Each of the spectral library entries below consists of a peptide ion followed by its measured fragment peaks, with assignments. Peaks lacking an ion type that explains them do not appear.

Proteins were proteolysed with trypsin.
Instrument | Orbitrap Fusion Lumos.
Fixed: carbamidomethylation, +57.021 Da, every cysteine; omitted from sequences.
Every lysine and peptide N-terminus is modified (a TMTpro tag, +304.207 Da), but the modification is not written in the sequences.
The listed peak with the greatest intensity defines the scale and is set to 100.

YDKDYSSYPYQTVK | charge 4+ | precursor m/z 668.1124
[451.320, 100] y1
[734.382, 72] b7 2+
[565.820, 59] b4 2+
[725.378, 55] b7-H2O 2+
[815.914, 52] b8 2+
[550.388, 45] y2
[651.436, 44] y3
[468.277, 28] b1
[806.909, 27] b8-H2O 2+
[305.215, 25] intact tag
[690.869, 17] b6 2+
[389.183, 16] internal-PYQ
[779.495, 14] y4
[508.305, 12] b3 2+
[440.283, 10] a1
[762.472, 9] y4-NH3
[381.244, 6] y4-H2O 2+
Chance of being right: 0.99

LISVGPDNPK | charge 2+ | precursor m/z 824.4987
[548.372, 100] y2
[418.298, 76] b1
[618.416, 45] b3
[662.415, 44] y3
[531.382, 43] b2
[931.517, 39] y6
[717.483, 32] b4
[451.320, 27] y1
[390.304, 26] a1
[305.214, 23] intact tag
[699.473, 19] b4-H2O
[874.497, 19] y5
[986.579, 18] b7
[774.507, 15] b5
[1100.630, 15] b8
[600.406, 11] b3-H2O
[689.489, 10] a4
[1230.702, 9] y9
[1117.623, 9] y8
[503.390, 8] a2
[590.422, 5] a3
Chance of being right: 0.99

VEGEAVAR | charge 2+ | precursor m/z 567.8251
[790.426, 100] b5
[175.119, 85] y1
[602.324, 80] y6
[719.389, 77] b4
[416.261, 69] y4
[889.494, 40] b6
[731.366, 34] y7
[404.283, 32] b1
[533.326, 25] b2
[229.130, 25] y2-NH3
[305.214, 17] intact tag
[590.345, 17] b3
[691.394, 11] a4
[376.289, 11] a1
[558.816, 10] prec-H2O 2+
[387.151, 10] internal-EGEA
[246.156, 9] y2
[762.434, 8] a5
[316.114, 7] internal-EGE
[545.306, 6] y5
[328.198, 5] y3-NH3
[399.236, 4] y4-NH3
Chance of being right: 0.99